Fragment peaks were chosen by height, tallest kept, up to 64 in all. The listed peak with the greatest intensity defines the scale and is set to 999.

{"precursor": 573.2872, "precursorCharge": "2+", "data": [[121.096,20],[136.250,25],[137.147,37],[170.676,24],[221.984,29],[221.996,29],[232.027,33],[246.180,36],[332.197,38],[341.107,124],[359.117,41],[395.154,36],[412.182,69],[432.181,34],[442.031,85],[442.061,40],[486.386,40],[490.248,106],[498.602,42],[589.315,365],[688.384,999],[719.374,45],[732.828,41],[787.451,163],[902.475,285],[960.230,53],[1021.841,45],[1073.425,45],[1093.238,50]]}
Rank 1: ENDVVVEDVK
Reliability: 0.99
PTMs: none; Monoisotopic mass: 1144.5612 Da; Bond coverage: 6 of 9; Taxon: Arabidopsis thaliana; Measured neutral mass: 1144.560 Da
Peak assignments:
688.384	y6
589.315	y5
902.475	y8
787.451	y7
341.107	b3-H2O
490.248	y4
359.117	b3
246.180	y2

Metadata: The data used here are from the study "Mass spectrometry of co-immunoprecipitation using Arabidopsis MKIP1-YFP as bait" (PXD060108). Taxon: Arabidopsis thaliana. The sample: strain: Col-0; extract: anti-YFP co-immunoprecipitate. Enzyme: trypsin. MS used: Q Exactive. Fragment m/z values are singly charged equivalents where a charge could be assigned, and as recorded otherwise.